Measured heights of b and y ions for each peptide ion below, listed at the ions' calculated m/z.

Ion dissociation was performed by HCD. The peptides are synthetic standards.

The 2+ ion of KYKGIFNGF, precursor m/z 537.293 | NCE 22
166.086=969 = y1
223.108=678 = y2
292.166=288 = b2
337.151=269 = y3
420.261=357 = b3
426.242=323 = b7 2+
454.753=441 = b8 2+
484.219=365 = y4
590.366=654 = b5
654.325=161 = y6
737.434=531 = b6
782.420=341 = y7
851.477=487 = b7
908.499=315 = b8
945.483=1000 = y8

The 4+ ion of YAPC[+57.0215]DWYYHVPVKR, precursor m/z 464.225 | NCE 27
175.119=96 = y1
235.108=276 = b2
245.826=11 = y6 3+
250.171=54 = y4 2+
299.705=24 = y5 2+
300.180=22 = y7 3+
303.214=26 = y2
354.535=32 = y8 3+
368.235=241 = y6 2+
402.282=17 = y3
416.561=13 = y9 3+
449.767=329 = y7 2+
492.191=7 = b4
499.335=1000 = y4
508.247=23 = y11 3+
531.298=314 = y8 2+
540.598=972 = y12 3+
564.277=69 = y13 3+
598.404=250 = y5
607.218=30 = b5
624.338=113 = y9 2+
681.851=137 = y10 2+
735.462=107 = y6
761.867=198 = y11 2+
793.297=30 = b6
810.393=6 = y12 2+
898.526=30 = y7
1061.589=6 = y8

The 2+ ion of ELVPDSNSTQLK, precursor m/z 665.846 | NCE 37
147.113=85 = y1
243.134=1000 = b2
260.197=82 = y2
342.202=25 = b3
388.255=66 = y3
489.303=93 = y4
495.249=229 = y9 2+
544.783=8 = y10 2+
576.335=87 = y5
690.378=42 = y6
777.410=208 = y7
892.437=170 = y8
989.490=428 = y9
1088.558=22 = y10

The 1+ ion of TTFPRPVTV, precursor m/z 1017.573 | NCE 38
203.103=315 = b2
219.134=628 = y2
318.202=65 = y3
415.255=985 = y4
571.356=103 = y5
603.325=1000 = b5
668.409=636 = y6
799.446=129 = b7
815.477=164 = y7
900.494=125 = b8

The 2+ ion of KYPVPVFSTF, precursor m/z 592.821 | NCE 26
166.086=717 = y1
267.134=650 = y2
292.166=251 = b2
293.173=91 = b5 2+
342.708=57 = b6 2+
354.166=169 = y3
389.218=25 = b3
416.242=148 = b7 2+
459.758=101 = b8 2+
488.287=922 = b4
510.282=49 = b9 2+
585.340=42 = b5
600.303=18 = y5
684.408=688 = b6
697.356=1000 = y6
796.424=34 = y7
831.476=640 = b7
893.477=144 = y8
918.508=495 = b8
1019.556=528 = b9
1056.540=13 = y9